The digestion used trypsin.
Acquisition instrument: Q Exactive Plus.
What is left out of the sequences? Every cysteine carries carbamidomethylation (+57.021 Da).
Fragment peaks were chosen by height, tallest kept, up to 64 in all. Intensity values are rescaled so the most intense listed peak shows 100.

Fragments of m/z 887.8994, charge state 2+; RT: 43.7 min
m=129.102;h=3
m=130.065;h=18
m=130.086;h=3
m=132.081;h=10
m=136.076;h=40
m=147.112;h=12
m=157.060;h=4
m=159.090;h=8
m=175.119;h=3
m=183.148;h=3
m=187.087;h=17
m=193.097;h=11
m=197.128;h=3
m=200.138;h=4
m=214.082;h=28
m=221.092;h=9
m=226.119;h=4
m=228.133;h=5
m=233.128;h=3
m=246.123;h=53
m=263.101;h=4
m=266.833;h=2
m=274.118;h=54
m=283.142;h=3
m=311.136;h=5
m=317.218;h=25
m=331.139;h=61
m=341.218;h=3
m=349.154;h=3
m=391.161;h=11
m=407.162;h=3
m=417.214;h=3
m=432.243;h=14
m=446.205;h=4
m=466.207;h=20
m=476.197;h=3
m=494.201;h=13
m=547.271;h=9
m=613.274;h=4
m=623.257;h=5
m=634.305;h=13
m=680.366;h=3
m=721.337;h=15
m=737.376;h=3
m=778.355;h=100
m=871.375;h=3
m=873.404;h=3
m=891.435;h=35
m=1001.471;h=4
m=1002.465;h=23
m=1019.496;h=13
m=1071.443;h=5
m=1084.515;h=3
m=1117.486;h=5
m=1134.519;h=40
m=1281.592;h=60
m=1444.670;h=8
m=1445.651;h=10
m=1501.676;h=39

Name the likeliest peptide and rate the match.
SWGYFDQLGSSDDGLK
Match confidence: very strong, 99%

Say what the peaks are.
129.10 is y1-H2O, 130.09 is y1-NH3, 136.08 is Y immonium, 147.11 is y1, 159.09 is W immonium, 193.10 is int(GY-CO), 221.09 is int(GY), 246.12 is a2, 263.10 is int(FD), 274.12 is b2, 283.14 is int(YF-CO), 311.14 is int(YF), 317.22 is y3, 331.14 is b3, 391.16 is int(FDQ), 432.24 is y4, 466.21 is a4, 476.20 is b4-H2O, 494.20 is b4, 547.27 is y5, 623.26 is b5-H2O, 634.31 is y6, 721.34 is y7, 778.36 is y8, 891.44 is y9, 1002.47 is y10-NH3, 1019.50 is y10, 1134.52 is y11, 1281.59 is y12, 1501.68 is y14

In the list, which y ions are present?
y1, y3, y4, y5, y6, y7, y8, y9, y10, y11, y12 and y14.